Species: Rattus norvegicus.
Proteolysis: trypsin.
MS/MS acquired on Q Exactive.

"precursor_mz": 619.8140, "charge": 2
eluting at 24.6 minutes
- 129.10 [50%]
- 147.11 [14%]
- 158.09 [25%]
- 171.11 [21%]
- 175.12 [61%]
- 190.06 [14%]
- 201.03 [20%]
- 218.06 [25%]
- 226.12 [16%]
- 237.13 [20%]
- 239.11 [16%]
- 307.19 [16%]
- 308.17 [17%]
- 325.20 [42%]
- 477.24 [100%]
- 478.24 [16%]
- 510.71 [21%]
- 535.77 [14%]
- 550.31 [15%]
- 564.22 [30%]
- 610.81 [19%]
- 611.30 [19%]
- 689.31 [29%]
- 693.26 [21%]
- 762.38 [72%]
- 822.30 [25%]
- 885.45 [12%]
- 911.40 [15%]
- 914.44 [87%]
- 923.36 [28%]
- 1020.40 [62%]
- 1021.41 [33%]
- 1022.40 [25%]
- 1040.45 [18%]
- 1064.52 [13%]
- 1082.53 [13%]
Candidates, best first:
1. APRPQPDSSAGR (confidence 90%)
Modifications: none
Elemental formula: C50H83N19O18
Monoisotopic mass: 1237.6163 Da
Error: -2.3 ppm
Matched intensity: 52%
Backbone bonds with an ion: 5 of 11
From protein: Wolframin ER transmembrane glycoprotein (Wfs1, E9PT53)
Location: 96-107
Neutral mass: 1237.613 Da
Stretches of unproven order: A1-P2, P4-Q5, P6-D7, S8-G11
Ions assigned: 477.24 y5, 914.44 y9, 762.38 b7, 175.12 y1, 325.20 b3, 689.31 y7, 158.09 y1-17, 610.81 precursor-18^2+, 611.30 precursor-17^2+, 308.17 b3-17, 307.19 b3-18, 226.12 int PQ, 550.31 b5, 535.77 y10^2+, 1064.52 b11
Looks chimeric with: GC[Carbamidomethyl]PTEEGC[Carbamidomethyl]GDR (2+, m/z 619.23): 218.06 b2, 564.22 y5, 693.26 y6, 822.30 y7, 1020.40 y9